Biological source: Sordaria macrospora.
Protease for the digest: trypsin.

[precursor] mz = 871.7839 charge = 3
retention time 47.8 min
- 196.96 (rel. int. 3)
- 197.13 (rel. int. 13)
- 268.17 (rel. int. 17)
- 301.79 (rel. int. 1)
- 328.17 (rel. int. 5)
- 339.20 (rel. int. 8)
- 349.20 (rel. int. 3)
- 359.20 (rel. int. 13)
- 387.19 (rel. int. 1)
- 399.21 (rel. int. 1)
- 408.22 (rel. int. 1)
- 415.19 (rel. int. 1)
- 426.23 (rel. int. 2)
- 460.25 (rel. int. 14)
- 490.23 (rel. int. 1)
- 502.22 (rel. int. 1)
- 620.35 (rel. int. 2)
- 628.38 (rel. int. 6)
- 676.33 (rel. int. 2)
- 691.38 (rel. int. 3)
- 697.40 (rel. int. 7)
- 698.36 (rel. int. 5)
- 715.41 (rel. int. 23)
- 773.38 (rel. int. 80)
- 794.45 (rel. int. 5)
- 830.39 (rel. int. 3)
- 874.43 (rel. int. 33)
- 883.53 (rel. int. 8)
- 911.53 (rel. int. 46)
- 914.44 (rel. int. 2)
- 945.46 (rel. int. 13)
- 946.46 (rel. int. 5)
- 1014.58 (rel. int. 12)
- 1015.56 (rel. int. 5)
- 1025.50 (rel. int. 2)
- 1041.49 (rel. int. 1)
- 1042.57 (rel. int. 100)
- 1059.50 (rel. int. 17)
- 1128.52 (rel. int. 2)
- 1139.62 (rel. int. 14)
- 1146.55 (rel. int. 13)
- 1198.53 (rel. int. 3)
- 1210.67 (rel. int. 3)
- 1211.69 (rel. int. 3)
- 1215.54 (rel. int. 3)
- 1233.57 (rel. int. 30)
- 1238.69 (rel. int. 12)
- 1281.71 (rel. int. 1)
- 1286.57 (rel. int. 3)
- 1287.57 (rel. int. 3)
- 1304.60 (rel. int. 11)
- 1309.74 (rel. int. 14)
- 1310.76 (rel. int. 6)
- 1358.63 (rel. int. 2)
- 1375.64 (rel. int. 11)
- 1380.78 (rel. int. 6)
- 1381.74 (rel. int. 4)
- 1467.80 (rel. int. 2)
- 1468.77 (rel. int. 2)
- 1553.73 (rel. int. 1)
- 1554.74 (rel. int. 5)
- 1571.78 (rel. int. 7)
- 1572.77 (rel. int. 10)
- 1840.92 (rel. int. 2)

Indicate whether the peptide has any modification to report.
Modifications to report: none.

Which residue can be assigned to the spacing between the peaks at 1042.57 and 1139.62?
That is a gap of 97.05, so it matches proline (P) (residue mass 97.05).

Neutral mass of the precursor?
From (m/z − 1.00728) × 3 we get 2612.330 Da.

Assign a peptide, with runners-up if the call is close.
* RVSATLSPVMPVAASSNATPSETPSR (99%)

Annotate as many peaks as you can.
359.20	y3
460.25	y4
676.33	y6
773.38	y7
387.19	y7(2+)
874.43	y8
945.46	y9
1059.50	y10
1146.55	y11
1233.57	y12
1304.60	y13
1375.64	y14
1571.78	y16
628.38	b6
715.41	b7
911.53	b9
1042.57	b10
1139.62	b11
1238.69	b12
1309.74	b13
1380.78	b14
1467.80	b15
1041.49	y10-H2O
1128.52	y11-H2O
1287.57	y13-NH3
1358.63	y14-NH3
1554.74	y16-NH3
697.40	b7-H2O
349.20	b7-H2O(2+)
794.45	b8-H2O
1014.58	a10
197.13	internal PV
268.17	internal PVA
328.17	internal PVM
339.20	internal PVAA
399.21	internal MPVA
426.23	internal PVAAS

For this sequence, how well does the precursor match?
Calculated m/z 871.7815 implies an error of +2.7 ppm.

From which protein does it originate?
BTB domain-containing protein (SMACR_07310, A0A8S8ZHR1), residues 624 to 649.

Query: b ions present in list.
b6, b7, b9, b10, b11, b12, b13, b14 and b15.

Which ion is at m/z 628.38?
The ion observed at m/z 628.38 is b6. It represents the first 6 residues (RVSATL), charge 1+.